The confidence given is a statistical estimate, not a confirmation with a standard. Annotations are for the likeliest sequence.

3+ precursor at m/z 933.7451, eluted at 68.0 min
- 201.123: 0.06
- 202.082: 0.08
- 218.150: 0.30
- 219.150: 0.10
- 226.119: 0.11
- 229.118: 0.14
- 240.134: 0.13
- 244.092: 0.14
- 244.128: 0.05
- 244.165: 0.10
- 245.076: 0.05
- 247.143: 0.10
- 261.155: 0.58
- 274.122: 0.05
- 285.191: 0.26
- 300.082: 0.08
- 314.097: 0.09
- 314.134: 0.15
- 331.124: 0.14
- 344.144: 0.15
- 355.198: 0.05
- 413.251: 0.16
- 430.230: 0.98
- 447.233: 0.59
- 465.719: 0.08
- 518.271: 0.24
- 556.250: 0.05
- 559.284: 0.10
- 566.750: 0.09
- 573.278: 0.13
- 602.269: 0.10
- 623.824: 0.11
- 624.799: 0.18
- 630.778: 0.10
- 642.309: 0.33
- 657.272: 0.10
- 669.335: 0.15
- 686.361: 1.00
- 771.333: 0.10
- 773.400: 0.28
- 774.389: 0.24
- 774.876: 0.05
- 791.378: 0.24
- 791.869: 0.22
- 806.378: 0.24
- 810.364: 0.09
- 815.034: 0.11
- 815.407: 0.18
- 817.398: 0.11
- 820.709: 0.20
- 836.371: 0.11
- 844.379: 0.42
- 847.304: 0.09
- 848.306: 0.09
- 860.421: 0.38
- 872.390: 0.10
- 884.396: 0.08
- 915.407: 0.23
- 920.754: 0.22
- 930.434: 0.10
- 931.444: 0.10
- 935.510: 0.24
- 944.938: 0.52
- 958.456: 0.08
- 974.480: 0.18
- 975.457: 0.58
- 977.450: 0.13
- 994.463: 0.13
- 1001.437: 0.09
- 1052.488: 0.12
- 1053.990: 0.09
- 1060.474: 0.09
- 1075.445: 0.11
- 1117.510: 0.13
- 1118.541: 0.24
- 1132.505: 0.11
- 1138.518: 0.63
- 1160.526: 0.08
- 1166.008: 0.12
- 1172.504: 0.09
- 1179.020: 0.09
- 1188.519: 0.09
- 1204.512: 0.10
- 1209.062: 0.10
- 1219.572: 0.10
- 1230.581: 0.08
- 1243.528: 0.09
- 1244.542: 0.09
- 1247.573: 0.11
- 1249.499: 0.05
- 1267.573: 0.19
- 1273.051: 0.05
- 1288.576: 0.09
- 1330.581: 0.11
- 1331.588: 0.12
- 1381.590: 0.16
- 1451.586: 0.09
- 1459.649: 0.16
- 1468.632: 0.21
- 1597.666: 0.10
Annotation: 261.155 (y2); 447.233 (y3); 518.271 (y4); 773.400 (y7); 860.421 (y8); 975.457 (y9); 1138.518 (y10); 1267.573 (y11); 1381.590 (y12); 1468.632 (y13); 285.191 (b2); 413.251 (b3); 573.278 (b4); 686.361 (b5); 815.407 (b6); 930.434 (b7); 465.719 (b7²⁺); 1132.505 (b9); 566.750 (b9²⁺); 602.269 (b10²⁺); 630.778 (b11²⁺); 1331.588 (b12); 244.128 (y2-NH3); 1451.586 (y13-NH3); 1249.499 (y23-NH3²⁺); 556.250 (b4-NH3); 669.335 (b5-NH3); 1243.528 (b11-NH3); 240.134 (internal-PAA); 244.092 (internal-DAG); 331.124 (internal-SNE); 931.444 (b7 M+1)
Interpretation: (carb)-IKQC(cam)LEDSDAGASNEYDSSPAAWNK
Confidence: 0.99
Other possibilities: -
Modifications: carbamylation on the N-terminus and carbamidomethylation on C4 | Molecular formula: C116H175N33O46S | Error: +1.6 ppm | Explained intensity: 42% | Bond coverage: 19 of 24 | Source protein: ATP-dependent DNA helicase Q1 (RECQL, P46063) | Observed mass: 2798.213 Da

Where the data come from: Derived from Homo sapiens. The sample: strain: LoVo. The peptides come from proteins digested with trypsin. Ions fragmented via HCD.